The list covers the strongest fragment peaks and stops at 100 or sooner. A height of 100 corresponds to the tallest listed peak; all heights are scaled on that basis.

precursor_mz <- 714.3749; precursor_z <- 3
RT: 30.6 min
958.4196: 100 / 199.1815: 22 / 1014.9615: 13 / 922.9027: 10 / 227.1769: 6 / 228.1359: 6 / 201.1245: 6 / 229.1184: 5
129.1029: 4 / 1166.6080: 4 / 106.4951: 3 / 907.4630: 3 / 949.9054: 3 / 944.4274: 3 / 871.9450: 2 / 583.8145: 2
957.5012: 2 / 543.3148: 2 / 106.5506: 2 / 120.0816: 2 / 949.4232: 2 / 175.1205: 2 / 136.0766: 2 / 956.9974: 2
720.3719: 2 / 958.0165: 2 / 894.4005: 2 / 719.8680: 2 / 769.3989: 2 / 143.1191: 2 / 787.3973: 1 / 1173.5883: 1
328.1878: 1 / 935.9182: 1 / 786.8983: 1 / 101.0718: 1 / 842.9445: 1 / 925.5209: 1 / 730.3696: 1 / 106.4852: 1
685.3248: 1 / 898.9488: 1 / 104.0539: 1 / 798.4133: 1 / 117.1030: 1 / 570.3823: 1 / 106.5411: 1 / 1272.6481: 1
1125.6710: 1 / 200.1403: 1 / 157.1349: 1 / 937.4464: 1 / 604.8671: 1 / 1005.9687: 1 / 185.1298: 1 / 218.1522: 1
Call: DIVAGINWVNSAKDDPDLAK
Posterior probability: 0.90
Modified residues: none
Chemical formula: C94H149N25O32
Precursor mass error: +10.6 ppm
Bonds covered: 8 of 19
Precursor neutral mass: 2140.103 Da
Assigned peaks: 129.1029 y1-H2O | 200.1403 y2-H2O | 201.1245 a2 | 218.1522 y2 | 229.1184 b2 | 328.1878 b3 | 543.3148 y5 | 786.8983 y14 2+ | 787.3973 y14 2+ iso1 | 871.9450 y16 2+ | 898.9488 y17-NH3 2+ | 907.4630 y17 2+ | 956.9974 y18 2+ | 957.5012 y18 2+ iso1 | 1173.5883 y11 | 1272.6481 y12

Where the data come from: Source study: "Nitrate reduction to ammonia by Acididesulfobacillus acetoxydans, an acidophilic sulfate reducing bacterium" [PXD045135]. The biological source of the sample is Acididesulfobacillus acetoxydans. Sample conditions: strain: DSM 29876; material: cells; medium: anoxic basal medium with glycerol and yeast extract; time: mid-exponential phase; treatment: nitrate as electron acceptor (20 mM nitrate). Protease: trypsin. Spectra were acquired by HCD fragmentation; the instrument was Orbitrap Exploris 480.